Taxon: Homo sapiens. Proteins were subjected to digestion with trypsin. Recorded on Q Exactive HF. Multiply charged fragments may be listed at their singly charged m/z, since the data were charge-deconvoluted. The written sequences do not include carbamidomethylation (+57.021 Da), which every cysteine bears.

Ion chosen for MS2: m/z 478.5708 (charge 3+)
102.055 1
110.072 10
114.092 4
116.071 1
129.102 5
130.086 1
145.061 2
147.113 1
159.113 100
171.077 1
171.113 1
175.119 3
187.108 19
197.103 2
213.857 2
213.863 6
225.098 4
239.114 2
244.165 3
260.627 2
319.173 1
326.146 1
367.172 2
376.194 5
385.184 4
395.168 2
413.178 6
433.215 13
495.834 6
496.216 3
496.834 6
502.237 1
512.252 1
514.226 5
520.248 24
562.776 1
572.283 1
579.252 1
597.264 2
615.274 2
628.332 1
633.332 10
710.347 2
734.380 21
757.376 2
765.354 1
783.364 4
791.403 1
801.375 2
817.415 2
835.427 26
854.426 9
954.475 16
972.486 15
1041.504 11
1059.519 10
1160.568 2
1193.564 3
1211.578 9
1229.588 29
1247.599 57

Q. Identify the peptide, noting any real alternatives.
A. SVSTSHTTISGGGSR [near certain]

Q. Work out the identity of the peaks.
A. immonium H at 110.072; int(SG) at 145.061; a2 at 159.113; y1 at 175.119; b2 at 187.108; int(SH-CO) at 197.103; int(SH) at 225.098; int(HT) at 239.114; y6^2+ at 260.627; y3 at 319.173; int(TSH) at 326.146; y4 at 376.194; int(STSH) at 413.178; y5 at 433.215; y6-H2O at 502.237; y6 at 520.248; y7 at 633.332; y8 at 734.380; b8-H2O at 783.364; b8 at 801.375; y9-H2O at 817.415; y9 at 835.427; y10-H2O at 954.475; y10 at 972.486; y11-H2O at 1041.504; y11 at 1059.519; y12 at 1160.568; y13-H2O at 1229.588; y13 at 1247.599

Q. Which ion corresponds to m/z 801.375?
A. The signal at m/z 801.375 corresponds to b8, namely the first 8 residues (SVSTSHTT), charge 1+.